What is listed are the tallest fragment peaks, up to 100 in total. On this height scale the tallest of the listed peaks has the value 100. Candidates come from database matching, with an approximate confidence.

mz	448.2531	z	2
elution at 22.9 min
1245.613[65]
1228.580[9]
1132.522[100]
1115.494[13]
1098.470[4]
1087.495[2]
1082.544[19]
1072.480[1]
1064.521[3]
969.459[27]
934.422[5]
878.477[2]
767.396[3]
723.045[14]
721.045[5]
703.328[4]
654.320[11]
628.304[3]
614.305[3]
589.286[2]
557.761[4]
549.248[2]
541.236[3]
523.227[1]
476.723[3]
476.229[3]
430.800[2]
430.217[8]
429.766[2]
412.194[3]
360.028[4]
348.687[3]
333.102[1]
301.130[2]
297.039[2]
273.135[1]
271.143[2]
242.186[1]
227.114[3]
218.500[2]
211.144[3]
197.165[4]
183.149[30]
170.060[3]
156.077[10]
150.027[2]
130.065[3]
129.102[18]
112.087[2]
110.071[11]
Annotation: {"110.071": "imm H", "156.077": "y1", "227.114": "y2", "242.186": "b2", "412.194": "y5", "523.227": "y6-18", "541.236": "y6", "654.320": "y7"}
Best hit: KIIEGGAAH
Confidence: 0.90
Monoisotopic mass: 894.4923 Da; Matched intensity: 10%; Measured neutral mass: 894.492 Da; Stretches of unproven order: K1-I2, G5-A7

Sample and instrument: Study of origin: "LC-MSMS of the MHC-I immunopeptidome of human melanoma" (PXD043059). The biological material was derived from Homo sapiens. Sample conditions: extract: MHC class I immunoprecipitated peptides. Note that the peptides were measured with no protease digestion. MS/MS acquired on orbitrap.